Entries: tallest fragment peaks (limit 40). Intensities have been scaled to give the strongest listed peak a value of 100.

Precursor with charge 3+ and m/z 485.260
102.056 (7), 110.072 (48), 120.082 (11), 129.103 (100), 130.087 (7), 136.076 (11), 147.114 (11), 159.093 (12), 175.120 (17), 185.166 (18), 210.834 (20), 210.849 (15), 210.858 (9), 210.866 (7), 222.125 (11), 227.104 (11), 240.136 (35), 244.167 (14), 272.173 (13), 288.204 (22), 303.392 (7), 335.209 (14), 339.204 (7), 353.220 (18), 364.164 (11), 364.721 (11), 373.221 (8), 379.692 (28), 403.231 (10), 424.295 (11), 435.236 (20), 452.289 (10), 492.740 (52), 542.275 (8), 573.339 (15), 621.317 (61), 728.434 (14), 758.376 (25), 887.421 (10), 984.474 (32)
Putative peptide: EKLVPEHWYPR - 99%
Mods: none
Theoretical neutral mass: 1452.7514 Da
Bond coverage: 8 of 10
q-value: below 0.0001
Observed mass: 1452.758 Da
Labelled peaks: {"102.056": "a_1+", "110.072": "imm. H", "136.076": "imm. Y", "159.093": "imm. W", "175.120": "y_1+", "227.104": "int. PE", "240.136": "b_2-H2O+", "272.173": "y_2+", "353.220": "b_3-H2O+", "364.164": "int. PEH", "379.692": "y_5++", "435.236": "y_3+", "452.289": "b_4-H2O+", "492.740": "y_7++", "542.275": "y_8++", "621.317": "y_4+", "758.376": "y_5+", "887.421": "y_6+", "984.474": "y_7+"}

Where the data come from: This one is from Drosophila melanogaster. The proteins had been digested by trypsin. Fragmentation = HCD.